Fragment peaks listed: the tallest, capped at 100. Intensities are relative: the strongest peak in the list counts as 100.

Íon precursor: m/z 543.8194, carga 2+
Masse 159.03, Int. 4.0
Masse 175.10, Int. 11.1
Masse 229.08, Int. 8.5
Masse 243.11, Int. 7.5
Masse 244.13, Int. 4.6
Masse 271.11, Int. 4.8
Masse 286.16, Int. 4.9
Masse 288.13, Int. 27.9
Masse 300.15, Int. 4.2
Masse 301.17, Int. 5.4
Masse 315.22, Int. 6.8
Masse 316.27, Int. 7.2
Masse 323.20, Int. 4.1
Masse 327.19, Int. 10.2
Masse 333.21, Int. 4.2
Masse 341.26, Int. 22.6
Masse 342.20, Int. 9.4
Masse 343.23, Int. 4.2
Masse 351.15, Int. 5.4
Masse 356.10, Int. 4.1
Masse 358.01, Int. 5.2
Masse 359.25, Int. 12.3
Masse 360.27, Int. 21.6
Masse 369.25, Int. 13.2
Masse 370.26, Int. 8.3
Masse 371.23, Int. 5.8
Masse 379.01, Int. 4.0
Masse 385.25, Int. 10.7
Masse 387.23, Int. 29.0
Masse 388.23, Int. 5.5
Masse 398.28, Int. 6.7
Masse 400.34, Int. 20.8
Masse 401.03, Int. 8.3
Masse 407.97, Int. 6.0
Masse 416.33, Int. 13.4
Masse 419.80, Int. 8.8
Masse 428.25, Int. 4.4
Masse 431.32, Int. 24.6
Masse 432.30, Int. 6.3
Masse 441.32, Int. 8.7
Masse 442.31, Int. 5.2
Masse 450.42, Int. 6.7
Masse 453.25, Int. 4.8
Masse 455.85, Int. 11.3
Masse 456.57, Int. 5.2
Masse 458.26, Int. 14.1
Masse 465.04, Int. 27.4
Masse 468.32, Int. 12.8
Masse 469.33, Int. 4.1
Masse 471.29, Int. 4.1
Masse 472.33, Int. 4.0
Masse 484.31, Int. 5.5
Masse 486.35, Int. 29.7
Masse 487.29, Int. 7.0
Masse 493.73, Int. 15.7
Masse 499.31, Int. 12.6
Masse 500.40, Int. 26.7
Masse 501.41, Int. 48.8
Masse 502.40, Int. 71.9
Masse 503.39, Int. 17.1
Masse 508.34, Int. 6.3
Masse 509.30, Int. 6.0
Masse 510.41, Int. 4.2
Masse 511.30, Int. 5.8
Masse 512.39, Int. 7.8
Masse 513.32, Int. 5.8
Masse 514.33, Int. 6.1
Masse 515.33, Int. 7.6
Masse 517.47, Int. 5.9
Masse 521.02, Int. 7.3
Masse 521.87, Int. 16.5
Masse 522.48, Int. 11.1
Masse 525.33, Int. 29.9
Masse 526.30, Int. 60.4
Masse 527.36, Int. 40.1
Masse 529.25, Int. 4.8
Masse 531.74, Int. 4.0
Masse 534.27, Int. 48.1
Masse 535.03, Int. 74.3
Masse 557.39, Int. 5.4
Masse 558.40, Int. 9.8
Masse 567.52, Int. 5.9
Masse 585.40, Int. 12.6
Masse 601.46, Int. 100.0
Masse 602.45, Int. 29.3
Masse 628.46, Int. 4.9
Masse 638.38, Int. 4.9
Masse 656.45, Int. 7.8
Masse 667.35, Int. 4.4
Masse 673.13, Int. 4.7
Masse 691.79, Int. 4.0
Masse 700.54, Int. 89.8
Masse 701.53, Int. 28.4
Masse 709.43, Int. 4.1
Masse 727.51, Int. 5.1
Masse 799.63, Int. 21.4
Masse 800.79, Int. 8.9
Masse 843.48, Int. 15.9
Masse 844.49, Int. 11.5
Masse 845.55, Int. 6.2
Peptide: TGEVVVAAGKR 0.99
PTMs: none
Theoretical neutral mass: 1085.6193 Da
Error: +4.5 ppm
Intensity explained: 50%
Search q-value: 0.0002
Protein match: DNA-directed RNA polymerase subunit beta (rpoB, A0A1E7YQS2)
Location: 266-276
Organism: Acidithiobacillus caldus
Precursor neutral mass: 1085.624 Da
Matched peaks: 175.10 [y1 +R], 360.27 [y3 +GK], 431.32 [y4 +A], 502.40 [y5 +A], 601.46 [y6 +V], 700.54 [y7 +V], 799.63 [y8 +V], 400.34 [y8²⁺], 465.04 [y9²⁺ +E], 288.13 [b3 +TGE], 387.23 [b4 +V], 486.35 [b5 +V], 585.40 [b6 +V], 656.45 [b7 +A], 727.51 [b8 +A], 369.25 [b4-H2O], 468.32 [b5-H2O], 638.38 [b7-H2O], 709.43 [b8-H2O], 359.25 [a4], 628.46 [a7], 535.03 [prec-H2O²⁺], 388.23 [b4 iso1], 432.30 [y4 iso1], 469.33 [b5-H2O iso1], 487.29 [b5 iso1], 503.39 [y5 iso1], 602.45 [y6 iso1], 701.53 [y7 iso1], 800.79 [y8 iso1]

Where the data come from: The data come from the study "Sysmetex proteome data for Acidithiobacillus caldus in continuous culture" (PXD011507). Organism(s): Acidithiobacillus caldus. Sample details: strain: DSM 8584; genome: GCF_000175575.2; setting: axenic continuous culture, 38 °C; medium: Mackintosh basal salt medium with 5 mM potassium tetrathionate, pH 2.0. Proteins were digested with trypsin. Instrument: LTQ Orbitrap Elite; fragmentation: CID. Fragment tolerance: 0.5 m/z.